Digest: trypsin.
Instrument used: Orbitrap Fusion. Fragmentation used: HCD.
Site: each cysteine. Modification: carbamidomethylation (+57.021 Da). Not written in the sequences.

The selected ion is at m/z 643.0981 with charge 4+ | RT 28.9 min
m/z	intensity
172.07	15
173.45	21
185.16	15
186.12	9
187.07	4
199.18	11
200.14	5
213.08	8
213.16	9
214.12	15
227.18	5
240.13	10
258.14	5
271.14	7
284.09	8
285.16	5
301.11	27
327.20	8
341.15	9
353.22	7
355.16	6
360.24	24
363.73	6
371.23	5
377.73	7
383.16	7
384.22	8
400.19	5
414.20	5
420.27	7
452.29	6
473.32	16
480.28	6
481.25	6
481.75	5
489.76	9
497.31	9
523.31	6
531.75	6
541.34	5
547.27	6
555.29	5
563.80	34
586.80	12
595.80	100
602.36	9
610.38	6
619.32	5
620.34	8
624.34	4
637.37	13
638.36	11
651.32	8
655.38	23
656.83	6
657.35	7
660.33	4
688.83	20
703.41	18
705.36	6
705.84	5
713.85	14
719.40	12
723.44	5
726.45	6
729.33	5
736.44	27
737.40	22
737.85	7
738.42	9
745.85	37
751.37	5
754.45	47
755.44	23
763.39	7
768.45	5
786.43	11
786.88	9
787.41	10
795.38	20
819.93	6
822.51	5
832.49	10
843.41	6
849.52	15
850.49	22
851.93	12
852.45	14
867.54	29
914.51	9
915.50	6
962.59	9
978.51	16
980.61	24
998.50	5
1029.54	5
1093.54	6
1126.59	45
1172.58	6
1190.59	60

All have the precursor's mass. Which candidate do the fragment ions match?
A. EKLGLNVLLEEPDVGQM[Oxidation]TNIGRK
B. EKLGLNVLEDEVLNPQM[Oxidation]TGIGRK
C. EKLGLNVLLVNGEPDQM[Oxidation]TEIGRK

Option C.

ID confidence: 0.99
Annotation: 172.07 [int(NG)] | 185.16 [int(VL-CO)] | 186.12 [int(NV-CO)] | 187.07 [int(GE)] | 199.18 [int(LL-CO)] | 213.16 [int(VL)] | 214.12 [int(NV)] | 227.18 [int(LL)] | 240.13 [b2-H2O] | 258.14 [b2] | 271.14 [int(VNG)] | 285.16 [int(GLN)] | 301.11 [int(NGE)] | 327.20 [int(LNV)] | 341.15 [int(PDQ)] | 353.22 [b3-H2O] | 360.24 [y3] | 371.23 [b3] | 377.73 [b7²⁺] | 400.19 [int(VNGE)] | 473.32 [y4] | 489.76 [y8²⁺] | 523.31 [b5-H2O] | 541.34 [b5] | 547.27 [y9²⁺] | 563.80 [y10-CH4SO²⁺] | 586.80 [y10-H2O²⁺] | 595.80 [y10²⁺] | 602.36 [y5] | 637.37 [b6-H2O] | 638.36 [b6-NH3] | 651.32 [y11-H2O²⁺] | 655.38 [b6] | 656.83 [y12-CH4SO²⁺] | 660.33 [y11²⁺] | 688.83 [y12²⁺] | 703.41 [y6] | 713.85 [y13-CH4SO²⁺] | 726.45 [a7] | 736.44 [b7-H2O] | 745.85 [y13²⁺] | 754.45 [b7] | 763.39 [y14-CH4SO²⁺] | 786.88 [y14-NH3²⁺] | 795.38 [y14²⁺] | 819.93 [y15-CH4SO²⁺] | 843.41 [y15-NH3²⁺] | 849.52 [b8-H2O] | 851.93 [y15²⁺] | 867.54 [b8] | 914.51 [y8-CH4SO] | 962.59 [b9-H2O] | 978.51 [y8] | 980.61 [b9] | 1029.54 [y9-CH4SO] | 1093.54 [y9] | 1126.59 [y10-CH4SO] | 1172.58 [y10-H2O] | 1190.59 [y10]